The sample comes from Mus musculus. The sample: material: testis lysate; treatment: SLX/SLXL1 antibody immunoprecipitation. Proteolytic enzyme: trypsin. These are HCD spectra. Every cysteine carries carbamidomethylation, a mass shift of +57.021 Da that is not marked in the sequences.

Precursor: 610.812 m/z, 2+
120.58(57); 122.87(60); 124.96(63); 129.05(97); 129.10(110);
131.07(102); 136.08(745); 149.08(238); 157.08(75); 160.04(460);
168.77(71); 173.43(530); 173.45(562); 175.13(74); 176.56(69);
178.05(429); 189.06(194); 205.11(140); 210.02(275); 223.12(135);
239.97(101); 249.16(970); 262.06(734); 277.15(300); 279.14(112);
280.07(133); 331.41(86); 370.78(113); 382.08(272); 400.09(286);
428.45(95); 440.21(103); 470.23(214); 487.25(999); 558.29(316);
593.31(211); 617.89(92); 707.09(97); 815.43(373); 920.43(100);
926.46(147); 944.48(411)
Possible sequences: {"YLEGSIAPENK": "very likely"}
Mods: none
Chemical formula: C54H85N13O19
Monoisotopic mass: 1219.6085 Da
Matched intensity: 43%
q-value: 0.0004
Neutral mass: 1219.609 Da
Assigned peaks:
y4	487.25
a2	249.16
imm. Y	136.08
y9	944.48
y8	815.43
y5	558.29
b2	277.15
y4-NH3	470.23
y9-H2O	926.46
y1-H2O	129.10